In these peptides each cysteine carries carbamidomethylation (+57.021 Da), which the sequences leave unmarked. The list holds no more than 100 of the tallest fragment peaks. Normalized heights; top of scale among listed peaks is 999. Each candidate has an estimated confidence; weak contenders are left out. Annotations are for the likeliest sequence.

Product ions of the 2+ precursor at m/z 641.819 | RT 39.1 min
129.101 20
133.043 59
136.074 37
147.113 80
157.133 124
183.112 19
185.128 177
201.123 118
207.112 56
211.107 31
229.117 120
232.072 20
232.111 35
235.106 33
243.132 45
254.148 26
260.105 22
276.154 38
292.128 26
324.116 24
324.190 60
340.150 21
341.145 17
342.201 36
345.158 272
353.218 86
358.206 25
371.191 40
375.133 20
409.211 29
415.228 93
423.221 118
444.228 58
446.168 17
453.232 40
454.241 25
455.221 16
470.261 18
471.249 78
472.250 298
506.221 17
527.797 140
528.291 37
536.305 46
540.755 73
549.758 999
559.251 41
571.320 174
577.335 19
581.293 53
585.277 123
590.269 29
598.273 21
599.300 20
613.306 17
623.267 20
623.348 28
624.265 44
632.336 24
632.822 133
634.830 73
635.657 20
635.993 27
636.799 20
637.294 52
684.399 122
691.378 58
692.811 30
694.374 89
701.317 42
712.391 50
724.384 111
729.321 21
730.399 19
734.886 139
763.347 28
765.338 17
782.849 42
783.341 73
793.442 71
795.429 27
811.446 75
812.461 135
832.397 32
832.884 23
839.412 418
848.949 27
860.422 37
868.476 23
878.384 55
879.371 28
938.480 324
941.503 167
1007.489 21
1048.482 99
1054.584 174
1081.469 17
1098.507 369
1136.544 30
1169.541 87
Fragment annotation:
ion	m/z
y1-H2O	129.101
C(cam) immonium	133.043
y1	147.113
a2	157.133
int. SL-H2O	183.112
b2	185.128
int. SL	201.123
int. AC	232.072
int. CV-CO	232.111
int. CV	260.105
y2	276.154
b3	345.158
int. CVD	375.133
y3	423.221
b4	444.228
int. ACVD	446.168
y4	536.305
y9-H2O++	540.755
y9++	549.758
b5	559.251
y10++	585.277
prec-H2O++	632.822
y6	724.384
b7-H2O	729.321
y7	839.412
b8	860.422
y8	938.480
b9	1007.489
y9-NH3	1081.469
y9	1098.507
y10	1169.541
Best candidate: LACVDTSLFEK, probability 99%
Molecular formula: C56H91N13O19S
Matched intensity: 51%
Residues whose order the peaks leave open: T6-S7

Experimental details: Conditions of this sample: run type: standard. Fragmented by HCD. Source: synthetic peptides.